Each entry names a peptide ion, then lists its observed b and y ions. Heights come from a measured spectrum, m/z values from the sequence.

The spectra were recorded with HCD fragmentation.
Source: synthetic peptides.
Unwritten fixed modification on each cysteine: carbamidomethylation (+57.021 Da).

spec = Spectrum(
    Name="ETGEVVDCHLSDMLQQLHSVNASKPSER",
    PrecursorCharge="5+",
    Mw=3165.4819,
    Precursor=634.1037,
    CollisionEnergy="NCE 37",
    masses=[175.119, 231.098, 244.627, 288.119, 304.162, 391.194, 404.542, 417.162, 444.730, 488.246, 537.781, 606.310, 616.341, 662.852, 676.337, 703.373, 726.881, 759.718, 774.410, 790.911, 847.453, 884.427, 888.453, 912.973, 970.486, 987.522, 1014.002, 1070.544, 1074.554, 1211.613, 1324.697],
    heights=[242, 55, 162, 53, 23, 83, 21, 23, 27, 1000, 88, 279, 128, 60, 31, 143, 53, 36, 111, 35, 39, 23, 186, 25, 41, 116, 58, 28, 248, 101, 20],
    ion=["y1", "b2", "y4²⁺", "b3", "y2", "y3", "y11³⁺", "b4", "y8²⁺", "y4", "y10²⁺", "y11²⁺", "y5", "y12²⁺", "y18³⁺", "y6", "y13²⁺", "y20³⁺", "y7", "y14²⁺", "y15²⁺", "y23³⁺", "y8", "y16²⁺", "y17²⁺", "y9", "y18²⁺", "y19²⁺", "y10", "y11", "y12"]
)

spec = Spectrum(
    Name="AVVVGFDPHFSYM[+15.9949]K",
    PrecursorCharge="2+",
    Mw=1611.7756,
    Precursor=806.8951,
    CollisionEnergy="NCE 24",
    masses=[147.113, 171.113, 270.181, 294.148, 369.250, 426.271, 457.212, 463.215, 520.729, 544.244, 573.340, 594.263, 622.774, 660.325, 672.308, 688.366, 691.312, 721.842, 771.376, 828.371, 922.478, 925.424, 1040.451, 1069.547, 1156.579, 1187.519, 1244.541, 1319.642, 1343.609, 1442.677, 1466.677],
    heights=[56, 438, 1000, 66, 230, 129, 49, 49, 32, 180, 72, 34, 302, 24, 684, 195, 247, 680, 49, 42, 62, 944, 236, 104, 40, 217, 930, 39, 438, 95, 30],
    ion=["y1", "b2", "b3", "y2", "b4", "b5", "y3", "y7²⁺", "y8²⁺", "y4", "b6", "y9²⁺", "y10²⁺", "b12²⁺", "y11²⁺", "b7", "y5", "y12²⁺", "y13²⁺", "y6", "b9", "y7", "y8", "b10", "b11", "y9", "y10", "b12", "y11", "y12", "b13"]
)

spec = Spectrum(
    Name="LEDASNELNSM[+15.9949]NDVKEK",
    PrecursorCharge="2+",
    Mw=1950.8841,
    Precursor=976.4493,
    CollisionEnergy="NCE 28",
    masses=[147.113, 243.134, 276.155, 358.161, 404.250, 429.198, 503.319, 516.230, 630.273, 732.389, 759.316, 762.354, 797.872, 855.386, 872.400, 879.424, 919.907, 966.456, 1080.499, 1193.583, 1322.626, 1436.669, 1523.701],
    heights=[77, 137, 424, 441, 524, 164, 390, 119, 133, 144, 401, 352, 615, 994, 159, 105, 179, 448, 1000, 511, 127, 148, 131],
    ion=["y1", "b2", "y2", "b3", "y3", "b4", "y4", "b5", "b6", "y6", "b7", "y13²⁺", "y14²⁺", "y15²⁺", "b8", "y7", "y16²⁺", "y8", "y9", "y10", "y11", "y12", "y13"]
)